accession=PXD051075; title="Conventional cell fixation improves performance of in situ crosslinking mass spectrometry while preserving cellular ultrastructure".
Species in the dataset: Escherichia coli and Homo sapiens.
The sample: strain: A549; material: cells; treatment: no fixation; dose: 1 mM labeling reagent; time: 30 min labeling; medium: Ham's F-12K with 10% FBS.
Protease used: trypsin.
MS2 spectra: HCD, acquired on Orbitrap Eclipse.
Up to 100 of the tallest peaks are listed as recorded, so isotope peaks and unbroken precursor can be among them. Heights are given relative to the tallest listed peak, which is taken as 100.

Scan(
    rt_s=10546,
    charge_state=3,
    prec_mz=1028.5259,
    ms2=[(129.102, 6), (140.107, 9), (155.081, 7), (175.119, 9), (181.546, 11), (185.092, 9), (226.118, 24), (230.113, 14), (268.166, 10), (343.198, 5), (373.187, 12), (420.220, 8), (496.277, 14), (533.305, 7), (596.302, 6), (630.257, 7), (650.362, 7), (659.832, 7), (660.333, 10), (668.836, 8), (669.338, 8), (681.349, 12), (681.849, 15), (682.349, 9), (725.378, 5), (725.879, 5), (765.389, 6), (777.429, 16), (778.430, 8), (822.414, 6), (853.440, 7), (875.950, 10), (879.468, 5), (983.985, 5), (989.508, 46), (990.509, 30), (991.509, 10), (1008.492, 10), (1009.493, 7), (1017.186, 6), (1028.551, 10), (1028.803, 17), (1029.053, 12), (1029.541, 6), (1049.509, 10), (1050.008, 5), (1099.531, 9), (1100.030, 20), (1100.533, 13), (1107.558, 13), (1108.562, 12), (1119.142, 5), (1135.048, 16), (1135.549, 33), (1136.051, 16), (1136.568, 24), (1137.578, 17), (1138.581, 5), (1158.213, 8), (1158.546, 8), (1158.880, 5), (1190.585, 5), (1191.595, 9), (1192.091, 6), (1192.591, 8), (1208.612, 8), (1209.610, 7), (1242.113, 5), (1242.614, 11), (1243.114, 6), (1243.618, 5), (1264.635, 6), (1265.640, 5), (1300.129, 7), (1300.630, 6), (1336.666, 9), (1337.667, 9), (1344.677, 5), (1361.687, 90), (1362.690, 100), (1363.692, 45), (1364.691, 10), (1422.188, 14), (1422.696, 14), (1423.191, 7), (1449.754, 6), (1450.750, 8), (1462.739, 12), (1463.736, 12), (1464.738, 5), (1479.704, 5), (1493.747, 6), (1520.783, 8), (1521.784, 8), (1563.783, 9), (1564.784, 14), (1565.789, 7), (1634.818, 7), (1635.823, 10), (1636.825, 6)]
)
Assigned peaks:
y1+ 175.119
internal PQ 226.118
internal TQ 230.113
internal TQI 343.198
internal PQF 373.187
y4+ 420.220
b5-H2O+ 496.277
y5+ 533.305
b11-NH3++ 596.302
b12-H2O++ 659.832
b12-NH3++ 660.333
b12++ 668.836
b12++ 13C 669.338
y12++ 681.349
y12++ 13C 681.849
y12++ 13C2 682.349
b13++ 725.378
b13++ 13C 725.879
b7+ 765.389
y7+ 777.429
y7+ 13C 778.430
b8+ 822.414
b16-NH3++ 853.440
y9+ 989.508
y9+ 13C 990.509
y9+ 13C2 991.509
b9+ 1008.492
b9+ 13C 1009.493
b10+ 1107.558
b10+ 13C 1108.562
y10+ 1136.568
y10+ 13C 1137.578
y10+ 13C2 1138.581
b11-H2O+ 1190.585
b11-NH3+ 1191.595
b11-NH3+ 13C 1192.591
b11+ 1208.612
b11+ 13C 1209.610
y11+ 1264.635
y11+ 13C 1265.640
b12+ 1336.666
b12+ 13C 1337.667
y12-NH3+ 1344.677
y12+ 1361.687
y12+ 13C 1362.690
y12+ 13C2 1363.692
y12+ 13C3 1364.691
b13+ 1449.754
b13+ 13C 1450.750
y13+ 1462.739
y13+ 13C 1463.736
y13+ 13C2 1464.738
b14+ 1520.783
b14+ 13C 1521.784
y14+ 1563.783
y14+ 13C 1564.784
y14+ 13C2 1565.789
y15+ 1634.818
y15+ 13C 1635.823
y15+ 13C2 1636.825
Call: GTLK[Carbamidomethyl]GHNGWVTQIATTPQFPDMILSASR - 0.60 or GTLKGH[Carbamidomethyl]NGWVTQIATTPQFPDMILSASR - 0.10
The peaks do not settle the modification site.